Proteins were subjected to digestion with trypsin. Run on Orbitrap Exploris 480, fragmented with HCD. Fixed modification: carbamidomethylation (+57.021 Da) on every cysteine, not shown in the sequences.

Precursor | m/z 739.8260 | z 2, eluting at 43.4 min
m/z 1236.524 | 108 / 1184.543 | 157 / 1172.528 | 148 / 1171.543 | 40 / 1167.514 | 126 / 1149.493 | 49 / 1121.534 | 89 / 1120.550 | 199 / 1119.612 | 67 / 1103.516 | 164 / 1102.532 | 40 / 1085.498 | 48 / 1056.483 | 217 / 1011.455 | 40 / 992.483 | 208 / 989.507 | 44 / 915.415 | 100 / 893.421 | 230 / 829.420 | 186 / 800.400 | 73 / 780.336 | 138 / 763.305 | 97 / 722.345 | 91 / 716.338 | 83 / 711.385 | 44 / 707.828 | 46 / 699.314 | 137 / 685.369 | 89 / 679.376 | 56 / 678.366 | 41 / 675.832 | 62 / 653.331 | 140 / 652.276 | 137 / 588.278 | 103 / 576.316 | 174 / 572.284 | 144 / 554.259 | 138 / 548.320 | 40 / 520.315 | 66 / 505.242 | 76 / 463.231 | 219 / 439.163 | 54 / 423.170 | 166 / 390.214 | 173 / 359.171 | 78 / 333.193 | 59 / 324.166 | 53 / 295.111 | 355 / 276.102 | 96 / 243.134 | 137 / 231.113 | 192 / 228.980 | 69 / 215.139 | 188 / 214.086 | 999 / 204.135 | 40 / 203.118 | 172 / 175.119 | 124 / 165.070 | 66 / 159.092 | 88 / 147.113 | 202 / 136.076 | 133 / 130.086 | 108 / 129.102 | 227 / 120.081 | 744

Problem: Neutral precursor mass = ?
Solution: Take the m/z, subtract 1.00728, multiply what remains by 2, and you get 1477.637 Da.

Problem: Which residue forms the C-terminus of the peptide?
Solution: Residue: lysine (K).

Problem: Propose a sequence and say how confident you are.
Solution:
- FM(ox)QYLQM(ox)DGWK | firm, 99%

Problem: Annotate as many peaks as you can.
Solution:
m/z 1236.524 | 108 ? / 1184.543 | 157 y9 / 1172.528 | 148 ? / 1171.543 | 40 ? / 1167.514 | 126 y9-NH3 / 1149.493 | 49 ? / 1121.534 | 89 ? / 1120.550 | 199 y9-CH4SO / 1119.612 | 67 ? / 1103.516 | 164 ? / 1102.532 | 40 ? / 1085.498 | 48 ? / 1056.483 | 217 y8 / 1011.455 | 40 ? / 992.483 | 208 y8-CH4SO / 989.507 | 44 ? / 915.415 | 100 ? / 893.421 | 230 y7 / 829.420 | 186 y7-CH4SO / 800.400 | 73 ? / 780.336 | 138 y6 / 763.305 | 97 y6-NH3 / 722.345 | 91 ? / 716.338 | 83 y6-CH4SO / 711.385 | 44 ? / 707.828 | 46 parent-CH4SO 2+ / 699.314 | 137 b5 / 685.369 | 89 ? / 679.376 | 56 ? / 678.366 | 41 ? / 675.832 | 62 ? / 653.331 | 140 ? / 652.276 | 137 y5 / 588.278 | 103 y5-CH4SO / 576.316 | 174 ? / 572.284 | 144 ? / 554.259 | 138 ? / 548.320 | 40 ? / 520.315 | 66 ? / 505.242 | 76 y4 / 463.231 | 219 ? / 439.163 | 54 internal-M(ox)QY / 423.170 | 166 b3 / 390.214 | 173 y3 / 359.171 | 78 b3-CH4SO / 333.193 | 59 y2 / 324.166 | 53 ? / 295.111 | 355 b2 / 276.102 | 96 ? / 243.134 | 137 ? / 231.113 | 192 b2-CH4SO / 228.980 | 69 ? / 215.139 | 188 ? / 214.086 | 999 ? / 204.135 | 40 ? / 203.118 | 172 ? / 175.119 | 124 ? / 165.070 | 66 ? / 159.092 | 88 imm(W) / 147.113 | 202 y1 / 136.076 | 133 imm(Y) / 130.086 | 108 y1-NH3 / 129.102 | 227 y1-H2O / 120.081 | 744 imm(F)